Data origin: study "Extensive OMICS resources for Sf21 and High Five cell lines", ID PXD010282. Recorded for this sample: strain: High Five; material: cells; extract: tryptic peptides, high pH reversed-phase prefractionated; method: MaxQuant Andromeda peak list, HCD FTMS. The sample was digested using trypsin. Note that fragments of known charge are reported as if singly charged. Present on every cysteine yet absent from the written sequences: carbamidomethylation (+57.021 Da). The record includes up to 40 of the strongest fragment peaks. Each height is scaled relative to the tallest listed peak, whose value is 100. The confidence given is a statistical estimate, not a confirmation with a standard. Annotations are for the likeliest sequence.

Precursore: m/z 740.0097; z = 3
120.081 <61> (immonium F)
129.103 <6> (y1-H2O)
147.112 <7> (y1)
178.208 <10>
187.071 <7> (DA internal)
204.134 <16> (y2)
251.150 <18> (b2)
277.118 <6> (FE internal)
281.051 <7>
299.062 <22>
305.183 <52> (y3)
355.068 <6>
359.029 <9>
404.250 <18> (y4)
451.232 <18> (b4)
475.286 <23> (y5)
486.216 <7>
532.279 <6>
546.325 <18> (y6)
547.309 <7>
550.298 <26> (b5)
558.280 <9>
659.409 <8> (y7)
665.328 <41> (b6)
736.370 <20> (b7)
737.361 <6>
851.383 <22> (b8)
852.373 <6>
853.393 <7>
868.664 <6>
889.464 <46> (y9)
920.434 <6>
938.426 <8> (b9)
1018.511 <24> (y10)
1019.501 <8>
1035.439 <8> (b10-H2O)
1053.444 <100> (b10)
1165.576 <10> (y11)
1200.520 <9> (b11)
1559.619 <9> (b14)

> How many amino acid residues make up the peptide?
Residues: 21.

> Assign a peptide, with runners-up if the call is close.
1) HLAEVDADSDFEDDLAAVTGK, near certain, 99%

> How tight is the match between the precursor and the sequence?
The mass error is 0.0 ppm, as the calculated m/z is 740.0097.

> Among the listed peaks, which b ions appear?
b2, b4, b5, b6, b7, b8, b9, b10, b11 and b14.

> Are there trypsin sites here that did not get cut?
The peptide contains none.